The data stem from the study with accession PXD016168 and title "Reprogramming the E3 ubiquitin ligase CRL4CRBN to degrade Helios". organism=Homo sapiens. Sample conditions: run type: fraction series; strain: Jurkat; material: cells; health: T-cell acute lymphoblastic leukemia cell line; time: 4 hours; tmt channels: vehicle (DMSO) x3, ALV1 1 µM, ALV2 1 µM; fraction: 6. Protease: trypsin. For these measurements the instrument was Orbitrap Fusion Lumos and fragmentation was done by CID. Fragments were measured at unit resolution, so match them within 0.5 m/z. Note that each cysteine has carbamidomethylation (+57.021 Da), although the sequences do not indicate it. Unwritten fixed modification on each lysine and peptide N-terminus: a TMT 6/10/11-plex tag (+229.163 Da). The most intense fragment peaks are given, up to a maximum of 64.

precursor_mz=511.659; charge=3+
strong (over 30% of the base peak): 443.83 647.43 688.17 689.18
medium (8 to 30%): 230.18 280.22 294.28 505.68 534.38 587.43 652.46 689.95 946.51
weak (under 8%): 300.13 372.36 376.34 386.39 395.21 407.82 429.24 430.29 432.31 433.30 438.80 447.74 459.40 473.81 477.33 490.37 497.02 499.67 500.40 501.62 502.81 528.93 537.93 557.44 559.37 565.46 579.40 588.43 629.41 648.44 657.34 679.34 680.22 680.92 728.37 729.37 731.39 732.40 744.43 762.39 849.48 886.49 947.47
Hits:
1. KPSDLGTK 0.99
Elemental formula: C60[13C]12H124N13[15N]3O19
Theoretical neutral mass: 1531.9542 Da
Cleavages seen: 6 of 7
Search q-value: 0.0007
Protein match: Stress-induced-phosphoprotein 1 (STIP1, P31948)
Location: 162-169
Taxon: Homo sapiens
Precursor neutral mass: 1531.955 Da
Order not shown by the fragments: P2-S3
Peaks accounted for: b1(2+) at 294.28, y1 at 376.34, b3(2+) at 386.39, b4(2+) at 443.83, y7(2+) at 473.81, y2 at 477.33, b5(2+) at 500.40, p-H2O(3+) at 505.68, b6(2+) at 528.93, y3 at 534.38, b7(2+) at 579.40, b1 at 587.43, y4 at 647.43, y4 13C at 648.44, y5 at 762.39, b4 at 886.49, y7 at 946.51, y7 13C at 947.47